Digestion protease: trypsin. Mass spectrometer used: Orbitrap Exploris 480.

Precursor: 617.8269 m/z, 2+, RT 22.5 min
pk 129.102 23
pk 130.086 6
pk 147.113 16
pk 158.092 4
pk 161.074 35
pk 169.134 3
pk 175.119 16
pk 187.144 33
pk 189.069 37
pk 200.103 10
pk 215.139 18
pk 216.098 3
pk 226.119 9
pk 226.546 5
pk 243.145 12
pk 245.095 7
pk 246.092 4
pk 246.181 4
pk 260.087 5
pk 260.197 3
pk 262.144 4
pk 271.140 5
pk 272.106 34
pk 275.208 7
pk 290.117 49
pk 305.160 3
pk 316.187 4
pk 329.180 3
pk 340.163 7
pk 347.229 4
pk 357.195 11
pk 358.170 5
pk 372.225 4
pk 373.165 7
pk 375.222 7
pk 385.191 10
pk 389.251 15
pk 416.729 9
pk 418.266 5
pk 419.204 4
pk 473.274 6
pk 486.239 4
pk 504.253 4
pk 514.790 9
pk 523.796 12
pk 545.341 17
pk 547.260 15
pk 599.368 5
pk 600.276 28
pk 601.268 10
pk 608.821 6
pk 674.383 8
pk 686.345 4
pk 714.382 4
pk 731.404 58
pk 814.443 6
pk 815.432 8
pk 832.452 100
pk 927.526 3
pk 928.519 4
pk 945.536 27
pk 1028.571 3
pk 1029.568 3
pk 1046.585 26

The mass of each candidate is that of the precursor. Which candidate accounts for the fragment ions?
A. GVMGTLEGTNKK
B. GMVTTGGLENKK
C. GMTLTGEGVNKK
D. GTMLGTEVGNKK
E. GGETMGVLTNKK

It's C: GMTLTGEGVNKK. A count of matched b and y ions gives 3 for A, 7 for B, 15 for C, 10 for D and 3 for E.

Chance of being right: 99%
Assignments: {"y(1)": 147.113, "y(2)": 275.208, "y(3)": 389.251, "y(5)": 545.341, "y(6)": 674.383, "y(7)": 731.404, "y(8)": 832.452, "y(8)^2+": 416.729, "y(9)": 945.536, "y(9)^2+": 473.274, "y(10)": 1046.585, "y(10)^2+": 523.796, "b(2)": 189.069, "b(3)": 290.117, "b(5)": 504.253, "y(1)-18": 129.102, "y(1)-17": 130.086, "y(3)-17": 372.225, "y(6)-17^2+": 329.180, "y(7)-17": 714.382, "y(8)-18": 814.443, "y(8)-17": 815.432, "y(9)-18": 927.526, "y(9)-17": 928.519, "y(10)-18": 1028.571, "y(10)-18^2+": 514.790, "b(3)-18": 272.106, "b(4)-18": 385.191, "b(5)-18": 486.239, "a(2)": 161.074, "precursor-18^2+": 608.821, "TL-28 internal": 187.144, "TL internal": 215.139, "NK internal": 243.145, "GVN internal": 271.140, "TLT internal": 316.187, "y(10)-18 iso1": 1029.568}